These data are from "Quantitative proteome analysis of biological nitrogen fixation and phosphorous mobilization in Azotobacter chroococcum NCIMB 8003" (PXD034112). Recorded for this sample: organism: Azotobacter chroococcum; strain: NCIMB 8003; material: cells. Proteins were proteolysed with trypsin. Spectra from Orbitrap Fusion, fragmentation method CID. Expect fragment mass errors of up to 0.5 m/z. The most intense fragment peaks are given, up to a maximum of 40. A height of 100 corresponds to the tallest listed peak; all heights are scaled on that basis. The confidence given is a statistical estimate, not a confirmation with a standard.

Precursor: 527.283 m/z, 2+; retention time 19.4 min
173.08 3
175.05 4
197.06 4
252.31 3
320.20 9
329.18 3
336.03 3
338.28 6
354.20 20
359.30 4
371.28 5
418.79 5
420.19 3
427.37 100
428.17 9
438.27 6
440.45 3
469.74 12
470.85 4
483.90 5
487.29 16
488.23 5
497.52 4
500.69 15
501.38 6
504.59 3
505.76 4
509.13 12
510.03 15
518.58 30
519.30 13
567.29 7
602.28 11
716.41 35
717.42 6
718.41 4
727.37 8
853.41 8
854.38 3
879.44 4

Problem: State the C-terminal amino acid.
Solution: Residue: arginine (R).

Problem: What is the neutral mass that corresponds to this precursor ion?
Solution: Computed: 1052.551 Da. Method: (m/z − 1.00728) × 2.

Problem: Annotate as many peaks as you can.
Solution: y_1 +R = 175.05 | y_3 +AI = 359.30 | y_4 +Q = 487.29 | y_5 +D = 602.28 | y_6 +N = 716.41 | y_7 +H = 853.41 | y_7²⁺ = 427.37 | y_8²⁺ +I = 483.90 | b_3 +SIH = 338.28 | b_5 +ND = 567.29 | b_8 +QAI = 879.44 | b_3-H2O = 320.20 | a_2 = 173.08 | prec-H2O²⁺ = 518.58 | y_4 iso1 = 488.23 | y_6 iso1 = 717.42 | y_7 iso1 = 854.38

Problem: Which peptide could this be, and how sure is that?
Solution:
* SIHNDQAIR: firm, 99%

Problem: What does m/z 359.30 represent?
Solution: The signal at m/z 359.30 is annotated y_3: the last 3 residues (AIR), charge 1+.

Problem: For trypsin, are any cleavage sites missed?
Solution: None were missed.

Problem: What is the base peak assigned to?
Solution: The annotation at m/z 427.37 is y_7²⁺, which stands for the last 7 residues (HNDQAIR), charge 2+.